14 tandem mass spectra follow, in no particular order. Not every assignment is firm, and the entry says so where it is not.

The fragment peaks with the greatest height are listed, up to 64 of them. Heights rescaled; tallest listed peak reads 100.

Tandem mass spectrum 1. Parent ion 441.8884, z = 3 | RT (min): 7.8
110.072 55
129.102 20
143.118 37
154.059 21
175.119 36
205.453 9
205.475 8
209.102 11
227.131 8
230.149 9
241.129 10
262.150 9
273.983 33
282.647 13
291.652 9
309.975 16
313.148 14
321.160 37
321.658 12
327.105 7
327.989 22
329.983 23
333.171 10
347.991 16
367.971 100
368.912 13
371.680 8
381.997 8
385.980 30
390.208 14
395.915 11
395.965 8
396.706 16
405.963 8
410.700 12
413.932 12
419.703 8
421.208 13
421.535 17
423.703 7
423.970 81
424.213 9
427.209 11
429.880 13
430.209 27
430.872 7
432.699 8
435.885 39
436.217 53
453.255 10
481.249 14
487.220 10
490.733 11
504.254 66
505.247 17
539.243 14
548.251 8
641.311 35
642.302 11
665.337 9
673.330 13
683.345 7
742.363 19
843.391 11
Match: SK(+14.02)NHTTHNQSR - 85%; or anything else - 15%
Precursor mass error: -0.4 ppm
Ion assignments:
110.072,imm. H
175.119,y1+
230.149,b2+
241.129,b4++
262.150,y2+
282.647,b5-H2O++
291.652,b5++
321.160,y5++
333.171,b6-H2O++
371.680,y6++
390.208,y3+
410.700,b7++
435.885,prec-H2O+++
436.217,prec-NH3+++
453.255,a4+
481.249,b4+
487.220,y4-NH3+
490.733,y8++
504.254,y4+
539.243,y9-NH3++
641.311,y5+
665.337,b6-H2O+
683.345,b6+
742.363,y6+
843.391,y7+

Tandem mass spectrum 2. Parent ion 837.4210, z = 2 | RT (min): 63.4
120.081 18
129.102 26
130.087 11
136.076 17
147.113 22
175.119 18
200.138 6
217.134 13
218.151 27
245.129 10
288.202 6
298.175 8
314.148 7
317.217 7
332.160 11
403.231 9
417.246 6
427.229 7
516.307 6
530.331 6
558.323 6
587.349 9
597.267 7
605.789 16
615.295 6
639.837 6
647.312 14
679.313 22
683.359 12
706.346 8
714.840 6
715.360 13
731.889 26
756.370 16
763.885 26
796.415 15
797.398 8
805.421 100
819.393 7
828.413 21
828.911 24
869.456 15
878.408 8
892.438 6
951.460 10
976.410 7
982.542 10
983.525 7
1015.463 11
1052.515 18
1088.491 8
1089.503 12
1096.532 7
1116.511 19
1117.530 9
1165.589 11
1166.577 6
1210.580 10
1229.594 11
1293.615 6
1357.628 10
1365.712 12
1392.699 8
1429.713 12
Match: FPSLLTHNE(+57.02)NM(+15.99)VAK - 70%; or anything else - 30%
Ion assignments:
120.081,imm. F
129.102,y1-H2O+
130.087,y1-NH3+
147.113,y1+
200.138,y2-H2O+
217.134,a2+
218.151,y2+
245.129,b2+
298.175,internal PSL
314.148,b3-H2O+
317.217,y3+
332.160,b3+
427.229,b4-H2O+
530.331,a5+
558.323,b5+
605.789,b10++
615.295,y10++
679.313,b11++
683.359,y12-CH4SO++
706.346,y12-H2O++
715.360,y12++
731.889,y13-CH4SO++
763.885,y13++
805.421,prec-CH4SO++
828.413,prec-H2O++
828.911,prec-NH3++
878.408,y7+
951.460,y8-CH4SO+
1015.463,y8+
1052.515,y9-CH4SO+
1096.532,b9+
1116.511,y9+
1165.589,y10-CH4SO+
1210.580,b10+
1229.594,y10+
1293.615,b11-CH4SO+
1357.628,b11+
1365.712,y12-CH4SO+
1392.699,b12-CH4SO+
1429.713,y12+

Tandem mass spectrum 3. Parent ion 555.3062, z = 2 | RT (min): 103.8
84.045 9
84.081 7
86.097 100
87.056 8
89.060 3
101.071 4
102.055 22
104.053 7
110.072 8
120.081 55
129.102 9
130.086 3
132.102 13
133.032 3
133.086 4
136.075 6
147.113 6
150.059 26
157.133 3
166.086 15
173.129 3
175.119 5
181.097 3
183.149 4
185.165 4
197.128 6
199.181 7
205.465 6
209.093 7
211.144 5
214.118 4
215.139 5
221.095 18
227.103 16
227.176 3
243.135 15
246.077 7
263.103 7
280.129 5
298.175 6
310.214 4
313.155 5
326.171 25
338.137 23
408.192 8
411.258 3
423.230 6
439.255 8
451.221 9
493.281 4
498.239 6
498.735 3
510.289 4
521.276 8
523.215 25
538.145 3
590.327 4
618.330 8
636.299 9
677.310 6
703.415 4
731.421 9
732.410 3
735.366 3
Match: LPYFPIVNF - 85%; or anything else - 15%
Precursor mass error: +1.9 ppm
Specificity: one end was not made by the enzyme
Ion assignments:
86.097,imm. L/I
87.056,imm. N
120.081,imm. F
136.075,imm. Y
166.086,y1+
183.149,a2+
211.144,b2+
263.103,y2-NH3+
280.129,y2+
310.214,internal PIV
408.192,internal PYF
493.281,a4+
521.276,b4+
618.330,b5+
703.415,a6+
731.421,b6+

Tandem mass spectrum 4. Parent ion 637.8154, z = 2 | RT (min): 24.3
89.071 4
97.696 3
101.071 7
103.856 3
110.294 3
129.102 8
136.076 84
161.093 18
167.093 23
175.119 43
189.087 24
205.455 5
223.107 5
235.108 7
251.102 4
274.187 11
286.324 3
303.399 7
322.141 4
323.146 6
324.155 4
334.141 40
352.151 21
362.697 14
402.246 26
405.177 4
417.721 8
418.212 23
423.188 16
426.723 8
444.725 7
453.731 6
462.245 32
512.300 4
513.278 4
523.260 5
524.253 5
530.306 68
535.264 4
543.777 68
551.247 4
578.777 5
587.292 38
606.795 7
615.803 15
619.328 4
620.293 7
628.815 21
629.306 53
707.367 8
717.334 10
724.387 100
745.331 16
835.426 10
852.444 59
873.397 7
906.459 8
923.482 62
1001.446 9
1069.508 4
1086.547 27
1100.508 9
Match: TSYAQH(+57.02)QQVR - 90%
Precursor mass error: -0.1 ppm
Ion assignments:
101.071,imm. Q
136.076,imm. Y
161.093,a2+
175.119,y1+
189.087,b2+
223.107,internal SY-CO
235.108,internal YA
251.102,internal SY
274.187,y2+
322.141,internal SYA
323.146,internal QH(+57.02)
324.155,a3+
334.141,b3-H2O+
352.151,b3+
362.697,y5++
402.246,y3+
405.177,b4-H2O+
418.212,y6-NH3++
423.188,b4+
426.723,y6++
453.731,y7-NH3++
462.245,y7++
513.278,y4-NH3+
530.306,y4+
535.264,y8-NH3++
543.777,y8++
551.247,b5+
578.777,y9-NH3++
587.292,y9++
628.815,prec-H2O++
629.306,prec-NH3++
707.367,y5-NH3+
717.334,a6+
724.387,y5+
745.331,b6+
835.426,y6-NH3+
852.444,y6+
906.459,y7-NH3+
923.482,y7+
1001.446,b8+
1086.547,y8+
1100.508,b9+

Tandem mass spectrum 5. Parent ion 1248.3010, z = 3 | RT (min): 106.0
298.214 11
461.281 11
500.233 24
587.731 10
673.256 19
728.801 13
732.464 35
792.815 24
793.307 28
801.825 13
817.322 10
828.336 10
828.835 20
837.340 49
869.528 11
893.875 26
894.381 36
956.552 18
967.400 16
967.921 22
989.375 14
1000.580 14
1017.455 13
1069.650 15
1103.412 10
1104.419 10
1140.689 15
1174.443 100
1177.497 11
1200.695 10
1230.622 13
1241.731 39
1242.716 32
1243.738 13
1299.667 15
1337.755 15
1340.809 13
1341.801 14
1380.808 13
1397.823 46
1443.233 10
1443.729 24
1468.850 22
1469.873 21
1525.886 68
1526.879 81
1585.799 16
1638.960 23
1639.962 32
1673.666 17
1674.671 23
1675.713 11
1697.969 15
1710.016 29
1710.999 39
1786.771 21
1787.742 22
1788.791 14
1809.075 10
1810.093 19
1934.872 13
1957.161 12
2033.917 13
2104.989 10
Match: no confident match

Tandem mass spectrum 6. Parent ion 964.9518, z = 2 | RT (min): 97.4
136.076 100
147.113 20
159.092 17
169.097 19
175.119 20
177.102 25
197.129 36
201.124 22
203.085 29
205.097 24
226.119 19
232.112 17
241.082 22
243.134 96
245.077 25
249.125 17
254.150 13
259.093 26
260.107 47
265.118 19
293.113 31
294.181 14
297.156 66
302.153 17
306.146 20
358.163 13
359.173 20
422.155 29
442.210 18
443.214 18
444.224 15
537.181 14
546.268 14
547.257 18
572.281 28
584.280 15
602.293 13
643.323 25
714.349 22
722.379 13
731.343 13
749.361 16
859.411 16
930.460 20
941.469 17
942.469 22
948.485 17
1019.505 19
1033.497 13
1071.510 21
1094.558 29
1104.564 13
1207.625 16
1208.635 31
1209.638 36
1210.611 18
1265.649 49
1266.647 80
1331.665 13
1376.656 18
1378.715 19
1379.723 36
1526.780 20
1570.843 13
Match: GFTPAQFQAALDEYEEL - 75%; or anything else - 25%
Ion assignments:
136.076,imm. Y
177.102,a2+
205.097,b2+
243.134,y2-H2O+
297.156,internal PAQ
306.146,b3+
358.163,internal LDE
422.155,internal EYE
444.224,internal PAQF
537.181,internal DEYE
572.281,internal PAQFQ
584.280,b6-H2O+
602.293,b6+
643.323,internal PAQFQA
731.343,b7-H2O+
749.361,b7+
859.411,b8-H2O+
930.460,b9-H2O+
1019.505,b10+
1376.656,b13+

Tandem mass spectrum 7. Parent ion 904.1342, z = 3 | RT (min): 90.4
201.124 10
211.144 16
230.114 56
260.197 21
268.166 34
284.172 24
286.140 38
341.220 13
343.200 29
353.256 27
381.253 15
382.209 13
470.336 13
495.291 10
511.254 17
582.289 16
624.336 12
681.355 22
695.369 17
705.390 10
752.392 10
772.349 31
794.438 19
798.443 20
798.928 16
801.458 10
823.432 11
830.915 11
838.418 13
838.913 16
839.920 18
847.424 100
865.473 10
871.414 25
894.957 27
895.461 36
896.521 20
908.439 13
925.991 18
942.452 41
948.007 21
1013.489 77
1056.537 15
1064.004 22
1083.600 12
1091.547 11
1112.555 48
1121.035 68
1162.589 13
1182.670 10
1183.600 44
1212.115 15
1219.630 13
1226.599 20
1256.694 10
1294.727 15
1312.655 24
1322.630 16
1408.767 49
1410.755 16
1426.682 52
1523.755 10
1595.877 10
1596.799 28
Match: TQLWASEPGTPPLPTSLPSQNPILK, carrying a potassium ion in place of a proton (+37.956 Da) at an undetermined site - 40%; or anything else - 60%
Ion assignments:
230.114,b2+
260.197,y2+
343.200,b3+
470.336,y4+
801.458,y15++
896.521,y8+
1091.547,y21++
1294.727,y12+

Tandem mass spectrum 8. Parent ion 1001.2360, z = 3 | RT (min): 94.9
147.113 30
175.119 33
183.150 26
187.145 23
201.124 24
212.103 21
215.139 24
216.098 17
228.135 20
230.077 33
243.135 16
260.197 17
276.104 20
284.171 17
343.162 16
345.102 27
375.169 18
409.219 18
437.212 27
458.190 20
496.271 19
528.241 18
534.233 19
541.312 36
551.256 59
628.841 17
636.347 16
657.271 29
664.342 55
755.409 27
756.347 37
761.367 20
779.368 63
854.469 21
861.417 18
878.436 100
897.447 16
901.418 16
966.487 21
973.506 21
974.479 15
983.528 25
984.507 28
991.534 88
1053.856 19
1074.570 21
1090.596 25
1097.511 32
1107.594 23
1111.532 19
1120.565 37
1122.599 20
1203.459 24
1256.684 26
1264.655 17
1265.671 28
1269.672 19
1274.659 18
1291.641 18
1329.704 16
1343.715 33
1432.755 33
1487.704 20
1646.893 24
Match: KIVLATNIAETSITINDIVHVVDSGLHK at M+1 - 80%; or KIVLATN(+0.98)IAETSITINDIVHVVDSGLHK - 10%
Ion assignments (best match):
147.113,y1+
284.171,y2+
343.162,internal IND
496.271,y9++
541.312,y5+
755.409,y7+
854.469,y8+
973.506,y9-H2O+
991.534,y9+
1074.570,y20++
1090.596,y10+
1122.599,y21-NH3++
1432.755,y13+
1646.893,y15+

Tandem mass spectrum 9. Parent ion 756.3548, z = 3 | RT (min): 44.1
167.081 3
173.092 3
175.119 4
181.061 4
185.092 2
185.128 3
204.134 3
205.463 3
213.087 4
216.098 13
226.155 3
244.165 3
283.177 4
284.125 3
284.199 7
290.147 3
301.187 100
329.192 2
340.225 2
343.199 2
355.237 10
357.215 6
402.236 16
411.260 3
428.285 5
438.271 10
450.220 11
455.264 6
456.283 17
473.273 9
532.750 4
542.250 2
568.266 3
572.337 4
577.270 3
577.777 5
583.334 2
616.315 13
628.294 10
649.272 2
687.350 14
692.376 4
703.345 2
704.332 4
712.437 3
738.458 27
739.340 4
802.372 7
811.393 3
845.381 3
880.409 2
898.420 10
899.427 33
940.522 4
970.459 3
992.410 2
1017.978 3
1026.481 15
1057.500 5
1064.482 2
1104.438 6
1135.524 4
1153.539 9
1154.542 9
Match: SQPPEKTEESPSAPDAPTC(+71.04)PK - 70%; or anything else - 30%
Ion assignments:
216.098,b2+
226.155,y2-H2O+
244.165,y2+
284.125,internal APD
450.220,y8++
577.777,y11++
616.315,y5+
687.350,y6+
802.372,y7+
880.409,b8-NH3+
899.427,y8+
970.459,y9+
1017.978,y19-NH3++
1026.481,b9+
1057.500,y10+
1154.542,y11+

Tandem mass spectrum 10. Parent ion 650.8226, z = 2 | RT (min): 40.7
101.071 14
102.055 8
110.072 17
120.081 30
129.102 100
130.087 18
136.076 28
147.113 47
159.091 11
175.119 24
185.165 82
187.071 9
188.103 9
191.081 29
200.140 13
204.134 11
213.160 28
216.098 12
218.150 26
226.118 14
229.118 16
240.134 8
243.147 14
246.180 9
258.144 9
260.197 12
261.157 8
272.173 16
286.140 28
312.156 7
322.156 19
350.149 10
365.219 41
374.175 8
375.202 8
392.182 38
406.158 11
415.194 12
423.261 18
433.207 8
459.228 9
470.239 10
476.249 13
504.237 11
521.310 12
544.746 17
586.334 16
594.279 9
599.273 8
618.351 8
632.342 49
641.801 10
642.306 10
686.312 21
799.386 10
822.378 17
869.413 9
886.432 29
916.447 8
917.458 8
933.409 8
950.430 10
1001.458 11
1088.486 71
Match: LVSDSLSEH(+57.02)EK - 70%; or anything else - 30%
Ion assignments:
102.055,imm. E
110.072,imm. H
129.102,y1-H2O+
130.087,y1-NH3+
147.113,y1+
185.165,a2+
213.160,b2+
258.144,y2-H2O+
470.239,y3+
504.237,b9-H2O++
544.746,y9++
594.279,y10++
599.273,y4+
642.306,prec-NH3++
686.312,y5+
799.386,y6+
869.413,y7-NH3+
886.432,y7+
1001.458,y8+
1088.486,y9+

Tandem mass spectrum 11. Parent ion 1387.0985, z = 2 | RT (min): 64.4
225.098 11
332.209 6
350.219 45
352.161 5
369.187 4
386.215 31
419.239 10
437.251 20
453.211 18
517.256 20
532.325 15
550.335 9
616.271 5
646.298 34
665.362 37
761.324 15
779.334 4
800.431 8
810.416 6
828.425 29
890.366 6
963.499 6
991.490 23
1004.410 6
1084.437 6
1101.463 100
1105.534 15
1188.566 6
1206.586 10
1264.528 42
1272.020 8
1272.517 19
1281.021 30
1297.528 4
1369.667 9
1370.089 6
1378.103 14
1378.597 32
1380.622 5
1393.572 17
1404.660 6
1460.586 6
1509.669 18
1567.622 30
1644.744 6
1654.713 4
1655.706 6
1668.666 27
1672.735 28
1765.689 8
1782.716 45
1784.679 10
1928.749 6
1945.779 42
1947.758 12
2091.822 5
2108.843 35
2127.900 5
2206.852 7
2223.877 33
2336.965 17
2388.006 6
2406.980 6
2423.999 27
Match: IVHSLDYYNTC(+71.04)EYPNEDEMPNR - 90%
Precursor mass error: +1.0 ppm
Ion assignments:
225.098,internal HS
332.209,b3-H2O+
350.219,b3+
369.187,y3-NH3+
386.215,y3+
419.239,b4-H2O+
437.251,b4+
453.211,internal HSLD
517.256,y4+
532.325,b5-H2O+
550.335,b5+
646.298,y5+
665.362,b6+
761.324,y6+
800.431,a7+
810.416,b7-H2O+
828.425,b7+
890.366,y7+
963.499,a8+
991.490,b8+
1004.410,y8+
1084.437,y9-NH3+
1101.463,y9+
1105.534,b9+
1188.566,b10-H2O+
1206.586,b10+
1264.528,y10+
1272.020,y20-H2O++
1272.517,y20-NH3++
1281.021,y20++
1378.103,prec-H2O++
1378.597,prec-NH3++
1380.622,b11+
1393.572,y11+
1509.669,b12+
1567.622,y12+
1644.744,a13+
1654.713,b13-H2O+
1655.706,b13-NH3+
1668.666,y13+
1672.735,b13+
1765.689,y14-NH3+
1782.716,y14+
1928.749,y15-NH3+
1945.779,y15+
2091.822,y16-NH3+
2108.843,y16+
2127.900,b17+
2206.852,y17-NH3+
2223.877,y17+
2336.965,y18+
2423.999,y19+

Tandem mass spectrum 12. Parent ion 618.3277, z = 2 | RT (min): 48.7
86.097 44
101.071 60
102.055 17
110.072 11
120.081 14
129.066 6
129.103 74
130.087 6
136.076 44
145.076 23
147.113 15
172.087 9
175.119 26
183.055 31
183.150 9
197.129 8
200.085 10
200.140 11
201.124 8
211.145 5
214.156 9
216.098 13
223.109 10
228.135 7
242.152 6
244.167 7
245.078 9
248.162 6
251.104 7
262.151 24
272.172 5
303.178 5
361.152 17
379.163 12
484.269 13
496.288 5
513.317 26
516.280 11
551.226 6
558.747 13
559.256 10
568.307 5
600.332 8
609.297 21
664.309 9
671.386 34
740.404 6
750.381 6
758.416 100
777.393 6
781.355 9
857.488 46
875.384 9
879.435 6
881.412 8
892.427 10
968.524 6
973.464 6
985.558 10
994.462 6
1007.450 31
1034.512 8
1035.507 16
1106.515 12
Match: YSQVSGTPLQR - 99%
Precursor mass error: +8.3 ppm
Specificity: one end was not made by the enzyme
Ion assignments:
86.097,imm. L/I
101.071,imm. Q
136.076,imm. Y
175.119,y1+
223.109,a2+
251.104,b2+
303.178,y2+
361.152,b3-H2O+
379.163,b3+
484.269,y9-H2O++
496.288,y4-NH3+
513.317,y4+
671.386,y6+
740.404,y7-H2O+
758.416,y7+
857.488,y8+
968.524,y9-NH3+

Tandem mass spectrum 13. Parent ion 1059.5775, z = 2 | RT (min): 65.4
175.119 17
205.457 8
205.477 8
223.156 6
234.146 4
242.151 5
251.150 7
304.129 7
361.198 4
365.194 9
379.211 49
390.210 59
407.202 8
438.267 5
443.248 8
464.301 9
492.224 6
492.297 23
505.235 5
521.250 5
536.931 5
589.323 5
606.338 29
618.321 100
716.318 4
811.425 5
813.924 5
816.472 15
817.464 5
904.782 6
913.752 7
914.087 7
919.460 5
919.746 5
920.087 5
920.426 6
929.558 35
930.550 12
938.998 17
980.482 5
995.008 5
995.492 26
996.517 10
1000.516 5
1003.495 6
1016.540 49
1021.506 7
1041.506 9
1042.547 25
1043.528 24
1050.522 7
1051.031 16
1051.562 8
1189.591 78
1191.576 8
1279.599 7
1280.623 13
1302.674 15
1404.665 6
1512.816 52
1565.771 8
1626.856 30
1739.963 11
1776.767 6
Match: LQHINPLLPAC(+57.02)LNK(+14.02)EESK - 60%; or LQHINPLLPAC(+57.02)LNKE(+14.02)ESK - 15%; or LQHINPLLPAC(+57.02)LNKEE(+14.02)SK - 15%; or anything else - 10%
Ion assignments (best match):
223.156,internal HI-CO
234.146,y2+
242.151,b2+
251.150,internal HI
361.198,b3-H2O+
365.194,internal HIN
379.211,b3+
464.301,a4+
492.224,y4+
492.297,b4+
606.338,b5+
813.924,y14++
816.472,b7+
929.558,b8+
938.998,y16++
1003.495,y8-H2O+
1021.506,y8+
1189.591,y10+
1302.674,y11+
1512.816,y13+
1626.856,y14+
1739.963,y15+

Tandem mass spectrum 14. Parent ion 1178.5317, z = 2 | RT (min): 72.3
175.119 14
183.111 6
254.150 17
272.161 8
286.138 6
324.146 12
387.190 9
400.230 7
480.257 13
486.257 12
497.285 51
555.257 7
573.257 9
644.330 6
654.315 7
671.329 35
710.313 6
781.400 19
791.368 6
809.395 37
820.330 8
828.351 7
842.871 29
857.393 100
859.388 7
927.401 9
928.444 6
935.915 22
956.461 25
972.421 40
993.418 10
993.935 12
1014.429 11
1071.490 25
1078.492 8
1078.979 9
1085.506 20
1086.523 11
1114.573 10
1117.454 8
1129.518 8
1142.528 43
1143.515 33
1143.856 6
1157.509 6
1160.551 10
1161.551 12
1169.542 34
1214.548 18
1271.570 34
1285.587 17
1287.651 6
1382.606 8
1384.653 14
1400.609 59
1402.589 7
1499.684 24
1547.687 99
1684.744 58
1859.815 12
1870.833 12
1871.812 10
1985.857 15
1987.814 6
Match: VTAVDWHFEEAVDGEC(+71.04)PPQR - 90%
Precursor mass error: -4.3 ppm
Ion assignments:
175.119,y1+
183.111,b2-H2O+
254.150,b3-H2O+
272.161,b3+
286.138,internal AVD
324.146,internal WH
387.190,internal TAVD
400.230,y3+
480.257,y4-NH3+
486.257,b5+
497.285,y4+
671.329,y5+
781.400,a7+
809.395,b7+
842.871,y14++
857.393,y7+
927.401,y15-NH3++
935.915,y15++
956.461,b8+
972.421,y8+
993.418,y16++
1071.490,y9+
1078.492,y18++
1085.506,b9+
1142.528,y10+
1169.542,prec-H2O++
1214.548,b10+
1271.570,y11+
1285.587,b11+
1382.606,y12-H2O+
1384.653,b12+
1400.609,y12+
1499.684,b13+
1547.687,y13+
1684.744,y14+
1870.833,y15+
1985.857,y16+

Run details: Sample source (organism): Homo sapiens. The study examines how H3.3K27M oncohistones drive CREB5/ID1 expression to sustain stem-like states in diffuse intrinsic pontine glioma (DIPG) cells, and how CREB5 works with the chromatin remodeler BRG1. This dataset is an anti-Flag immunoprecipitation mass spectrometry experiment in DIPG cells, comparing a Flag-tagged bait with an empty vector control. Sample details: material: cells; extract: anti-Flag immunoprecipitation. Protein cleavage by trypsin. Acquired on Q Exactive HF with HCD.